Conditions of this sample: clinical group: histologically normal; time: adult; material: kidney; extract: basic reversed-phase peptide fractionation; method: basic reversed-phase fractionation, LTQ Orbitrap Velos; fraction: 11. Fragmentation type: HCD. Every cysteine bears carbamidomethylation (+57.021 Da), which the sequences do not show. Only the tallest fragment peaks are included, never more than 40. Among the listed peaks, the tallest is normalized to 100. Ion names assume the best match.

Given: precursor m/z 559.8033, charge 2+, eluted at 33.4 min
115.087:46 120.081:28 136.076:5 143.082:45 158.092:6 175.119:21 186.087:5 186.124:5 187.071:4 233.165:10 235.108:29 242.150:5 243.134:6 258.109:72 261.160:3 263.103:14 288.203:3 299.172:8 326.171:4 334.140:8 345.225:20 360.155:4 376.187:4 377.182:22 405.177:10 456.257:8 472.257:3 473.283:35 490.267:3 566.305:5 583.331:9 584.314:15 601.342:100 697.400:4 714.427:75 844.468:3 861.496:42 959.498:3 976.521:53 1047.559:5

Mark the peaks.
mz,ion
175.119,y1 +R
288.203,y2 +I
345.225,y3 +G
473.283,y4 +Q
601.342,y5 +Q
714.427,y6 +I
861.496,y7 +F
976.521,y8 +D
1047.559,y9 +A
143.082,b2 +AA
258.109,b3 +D
405.177,b4 +F
158.092,y1-NH3
456.257,y4-NH3
584.314,y5-NH3
697.400,y6-NH3
844.468,y7-NH3
959.498,y8-NH3
115.087,a2
377.182,a4
186.087,int. QG
187.071,int. AD
233.165,int. FI-CO
235.108,int. DF-CO
242.150,int. IQ
261.160,int. FI
263.103,int. DF
299.172,int. QGI
334.140,int. ADF
376.187,int. DFI
120.081,immonium F

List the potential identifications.
AADFIQQGIR [0.99]

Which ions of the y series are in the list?
y1, y2, y3, y4, y5, y6, y7, y8 and y9.

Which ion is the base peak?
The ion y5 accounts for m/z 601.342: the last 5 residues (QQGIR), charge 1+.

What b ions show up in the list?
b2, b3 and b4.

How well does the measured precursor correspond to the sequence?
The calculated m/z equals 559.8013; accordingly, the error equals +3.6 ppm.